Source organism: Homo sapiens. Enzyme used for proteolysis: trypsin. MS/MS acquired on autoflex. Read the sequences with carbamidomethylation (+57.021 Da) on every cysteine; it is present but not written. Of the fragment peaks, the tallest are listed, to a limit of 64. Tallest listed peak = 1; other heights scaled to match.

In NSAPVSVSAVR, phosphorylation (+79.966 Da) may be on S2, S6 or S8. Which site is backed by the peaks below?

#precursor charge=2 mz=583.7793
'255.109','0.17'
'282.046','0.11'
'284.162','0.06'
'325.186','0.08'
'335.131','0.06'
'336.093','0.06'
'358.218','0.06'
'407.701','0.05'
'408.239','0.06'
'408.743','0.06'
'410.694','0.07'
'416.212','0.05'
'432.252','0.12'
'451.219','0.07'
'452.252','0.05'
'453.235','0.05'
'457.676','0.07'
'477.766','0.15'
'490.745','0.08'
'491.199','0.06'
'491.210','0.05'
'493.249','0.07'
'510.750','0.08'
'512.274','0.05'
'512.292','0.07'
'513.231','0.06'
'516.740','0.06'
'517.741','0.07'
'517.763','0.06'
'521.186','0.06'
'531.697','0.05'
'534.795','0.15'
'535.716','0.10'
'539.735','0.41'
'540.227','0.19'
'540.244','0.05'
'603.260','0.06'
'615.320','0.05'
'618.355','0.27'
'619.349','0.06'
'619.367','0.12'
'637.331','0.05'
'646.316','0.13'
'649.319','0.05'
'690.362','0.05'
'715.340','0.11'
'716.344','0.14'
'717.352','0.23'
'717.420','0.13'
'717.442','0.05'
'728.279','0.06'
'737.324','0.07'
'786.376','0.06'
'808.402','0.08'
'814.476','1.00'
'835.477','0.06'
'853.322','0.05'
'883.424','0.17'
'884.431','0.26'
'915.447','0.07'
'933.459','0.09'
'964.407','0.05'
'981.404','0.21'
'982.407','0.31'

Localization to S2 is in line with y6 at 618.355, y7 at 717.420 and y8 at 814.476; localization to S6 is not. A modification at S2 accounts for y6 at 618.355, y7 at 717.420 and y8 at 814.476, whereas one at S8 does not. The answer is S2, corresponding to NS[Phospho]APVSVSAVR.

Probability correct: 99%
Fragment annotation:
m/z 432.252: y4
m/z 618.355: y6
m/z 717.420: y7
m/z 814.476: y8
m/z 282.046: b2
m/z 477.766: y10-H3PO4++
m/z 517.763: y10-H2O++
m/z 255.109: b3-H3PO4
m/z 451.219: b5-H3PO4
m/z 637.331: b7-H3PO4
m/z 534.795: parent-H3PO4++
m/z 336.093: S[Phospho]AP internal